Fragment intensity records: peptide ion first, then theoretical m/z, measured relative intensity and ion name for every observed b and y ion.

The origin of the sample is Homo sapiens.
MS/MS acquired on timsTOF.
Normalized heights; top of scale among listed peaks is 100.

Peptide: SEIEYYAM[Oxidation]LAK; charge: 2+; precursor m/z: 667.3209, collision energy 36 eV
[330.166,85] = b3
[331.234,60] = y3
[459.209,93] = b4
[549.307,99] = y5
[712.370,67] = y6
[875.433,70] = y7
[1004.476,100] = y8

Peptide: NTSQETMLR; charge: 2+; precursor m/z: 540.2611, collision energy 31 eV
[288.203,46] = y2
[419.243,58] = y3
[431.188,34] = b4
[520.291,37] = y4
[560.231,17] = b5
[649.334,43] = y5
[777.392,34] = y6
[864.424,100] = y7
[965.472,15] = y8

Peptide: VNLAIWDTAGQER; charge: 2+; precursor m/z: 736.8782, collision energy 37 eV
[304.162,33] = y2
[327.203,45] = b3
[398.240,100] = b4
[432.220,3] = y3
[489.242,13] = y4
[511.324,9] = b5
[560.279,22] = y5
[661.326,35] = y6
[697.403,13] = b6
[776.353,98] = y7
[913.478,14] = b8
[962.433,57] = y8
[1075.517,35] = y9
[1146.554,16] = y10
[1169.595,21] = b11
[1259.638,15] = y11
[1373.681,2] = y12

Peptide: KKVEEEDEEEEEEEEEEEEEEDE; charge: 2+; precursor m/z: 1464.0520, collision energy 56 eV
[392.130,83] = y3
[614.351,79] = b5
[743.393,100] = b6
[779.258,95] = y6
[858.420,11] = b7
[1037.343,35] = y8
[1245.548,38] = b10
[1295.428,36] = y10
[1424.471,49] = y11

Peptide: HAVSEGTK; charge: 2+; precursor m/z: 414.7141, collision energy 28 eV
[209.103,49] = b2
[434.225,50] = y4
[521.257,50] = y5
[524.246,35] = b5
[620.325,100] = y6
[682.315,42] = b7
[691.362,54] = y7

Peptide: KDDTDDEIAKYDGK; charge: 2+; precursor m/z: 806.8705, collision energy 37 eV
[319.161,18] = y3
[482.225,100] = y4
[575.231,54] = b5
[610.320,31] = y5
[681.357,37] = y6
[690.258,40] = b6
[794.441,5] = y7
[923.483,40] = y8
[1003.421,51] = b9
[1254.585,49] = y11

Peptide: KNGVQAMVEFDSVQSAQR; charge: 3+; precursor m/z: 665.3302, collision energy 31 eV
[303.178,100] = y2
[374.215,44] = y3
[461.247,74] = y4
[589.305,73] = y5
[688.374,52] = y6
[775.406,81] = y7
[890.433,45] = y8
[1037.501,81] = y9
[1166.544,54] = y10

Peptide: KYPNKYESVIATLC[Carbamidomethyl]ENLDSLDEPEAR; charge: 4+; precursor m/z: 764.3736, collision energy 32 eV
[458.722,55] = y8++
[462.235,74] = b7++
[472.251,37] = y4
[516.236,38] = y9++
[555.285,40] = b9++
[601.294,58] = y5
[611.827,100] = b10++
[694.320,6] = y12++
[697.869,68] = b12++
[716.321,32] = y6
[754.411,39] = b13++
[794.420,38] = b6
[829.405,48] = y7
[898.948,52] = b15++
[916.437,32] = y8
[955.969,43] = b16++
[1010.494,29] = b8
[1031.464,15] = y9
[1070.025,31] = b18++
[1222.647,13] = b10
[1387.634,18] = y12

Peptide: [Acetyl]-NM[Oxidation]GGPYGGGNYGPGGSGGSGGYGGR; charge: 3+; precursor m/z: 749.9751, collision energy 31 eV
[509.247,60] = y5
[533.239,100] = y13++
[561.750,53] = y14++
[566.268,17] = y6
[643.281,87] = y15++
[653.300,46] = y7
[700.303,74] = y16++
[710.322,48] = y8
[767.343,70] = y9
[854.375,49] = y10
[911.397,82] = y11
[968.418,30] = y12
[1065.471,41] = y13
[1122.492,41] = y14

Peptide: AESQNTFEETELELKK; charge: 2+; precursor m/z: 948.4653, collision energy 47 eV
[275.208,100] = y2
[388.292,26] = y3
[517.334,76] = y4
[530.221,43] = b5
[630.419,9] = y5
[631.268,82] = b6
[759.461,40] = y6
[860.509,71] = y7
[907.379,30] = b8
[989.551,15] = y8
[1118.594,44] = y9
[1265.662,62] = y10
[1266.512,27] = b11